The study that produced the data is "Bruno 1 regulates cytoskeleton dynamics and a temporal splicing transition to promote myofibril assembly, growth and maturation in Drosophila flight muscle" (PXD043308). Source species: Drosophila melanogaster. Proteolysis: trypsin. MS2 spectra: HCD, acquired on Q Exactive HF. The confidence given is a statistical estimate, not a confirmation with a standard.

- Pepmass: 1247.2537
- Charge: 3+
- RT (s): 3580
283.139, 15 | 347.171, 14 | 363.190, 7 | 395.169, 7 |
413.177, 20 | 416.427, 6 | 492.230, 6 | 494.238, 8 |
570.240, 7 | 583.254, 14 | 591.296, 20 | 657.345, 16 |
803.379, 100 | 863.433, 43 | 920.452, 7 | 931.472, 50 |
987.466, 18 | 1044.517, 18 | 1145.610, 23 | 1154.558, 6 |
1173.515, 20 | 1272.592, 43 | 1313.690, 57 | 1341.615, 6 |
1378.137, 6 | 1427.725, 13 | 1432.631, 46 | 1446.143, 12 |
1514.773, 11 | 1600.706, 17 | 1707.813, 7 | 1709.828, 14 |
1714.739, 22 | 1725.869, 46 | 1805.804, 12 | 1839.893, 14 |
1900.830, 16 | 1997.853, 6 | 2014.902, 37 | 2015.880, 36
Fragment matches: 363.190: y3 +ESK; 492.230: y4 +E; 591.296: y5 +V; 803.379: y7 +PD; 931.472: y8 +K; 1145.610: y10 +TI; 1313.690: y12 +PA; 657.345: y12++; 1427.725: y13 +N; 1514.773: y14 +S; 1725.869: y16 +PN; 863.433: y16++; 1839.893: y17 +N; 920.452: y17++; 1154.558: y21++; 347.171: b3 +AFQ; 494.238: b4 +F; 987.466: b8; 1173.515: b10 +GE; 1272.592: b11 +V; 1432.631: b12 +C[Carbamidomethyl]; 1600.706: b14 +PA; 1714.739: b15 +N; 1900.830: b16 +W; 2014.902: b17 +N; 1997.853: b17-NH3; 283.139: int PAN; 395.169: int EQH; 413.177: int NPNS; 570.240: int PDVEE
Candidate: AFQFVEQHGEVC[Carbamidomethyl]PANWNPNSNPATIKPDVEESK (0.99)
Precursor mass error: +0.5 ppm
Intensity explained: 84%
Organism: Drosophila melanogaster
Stretches of unproven order: A1-Q3, V5-H8, G9-E10, P13-A14, P18-N19, P22-A23, T24-I25, P27-D28, E31-K33